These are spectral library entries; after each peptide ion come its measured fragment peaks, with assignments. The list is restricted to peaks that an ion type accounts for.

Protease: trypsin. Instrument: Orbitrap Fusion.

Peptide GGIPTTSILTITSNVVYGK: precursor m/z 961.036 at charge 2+
181.096	82	int(PT-H2O)
199.107	112	int(PT)
204.133	220	y2
282.144	239	int(PTT-H2O)
300.155	100	int(PTT)
367.197	439	y3
387.187	169	int(PTTS)
466.265	242	y4
482.259	265	y9-NH3++
500.272	163	int(PTTSI)
613.353	200	int(PTTSIL)
679.379	131	y6
709.388	106	b8-H2O
727.397	122	b8
766.408	234	y7
838.464	136	y16-H2O++
840.484	71	b9
847.471	485	y16++
867.455	705	y8
980.538	382	y9
1081.585	880	y10
1194.669	999	y11
1307.750	266	y12
1394.782	275	y13
1495.826	146	y14
1596.878	72	y15
1693.931	121	y16
Reliability: 99%

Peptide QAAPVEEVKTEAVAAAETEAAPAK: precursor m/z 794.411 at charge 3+
172.107	146	a2
182.092	130	b2-H2O
183.076	143	b2-NH3
200.102	531	b2
253.129	186	b3-H2O
254.113	210	b3-NH3
271.139	580	b3
302.134	122	int(TEA)
315.202	865	y3
326.170	120	int(PVE)
386.239	257	y4
455.215	174	int(PVEE)
457.277	204	y5
554.283	177	int(PVEEV)
583.293	131	b11-NH3++
586.321	160	y6
618.813	194	b12-NH3++
687.367	414	y7
707.338	217	b7-H2O
708.325	151	b7-NH3
788.407	310	parent-H2O+++
806.406	247	b8-H2O
816.410	586	y8
824.418	123	b8
887.446	796	y9
957.990	123	y19++
958.485	999	y10
1029.520	986	y11
1056.046	821	y21++
1082.568	151	y22-H2O++
1091.564	217	y22++
1128.586	253	y12
1199.631	182	y13
1236.607	227	b12-NH3
1328.663	115	y14
1429.707	157	y15
Reliability: 99%

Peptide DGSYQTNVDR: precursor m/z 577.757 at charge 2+
136.075	499	Y immonium
145.060	57	a2
173.055	150	b2
175.118	233	y1
223.106	143	int(SY-CO)
232.092	85	a3
242.076	168	b3-H2O
251.102	73	int(SY)
260.087	357	b3
290.145	112	y2
292.130	89	int(YQ)
357.682	103	y6-H2O++
389.212	84	y3
405.139	128	b4-H2O
439.212	59	y7-H2O++
439.708	71	y7-NH3++
448.216	81	y7++
482.726	92	y8-H2O++
503.258	309	y4
587.280	57	y5-NH3
604.304	999	y5
714.352	124	y6-H2O
715.340	290	y6-NH3
732.363	817	y6
895.425	315	y7
982.447	64	y8
Reliability: 99%

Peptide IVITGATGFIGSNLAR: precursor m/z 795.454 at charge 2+
175.118	324	y1
185.164	706	a2
213.159	999	b2
617.337	726	y6
730.412	637	y7
934.507	707	y9
1035.551	640	y10
1106.587	369	y11
1163.616	747	y12
1264.670	595	y13
1377.736	345	y14
Reliability: 99%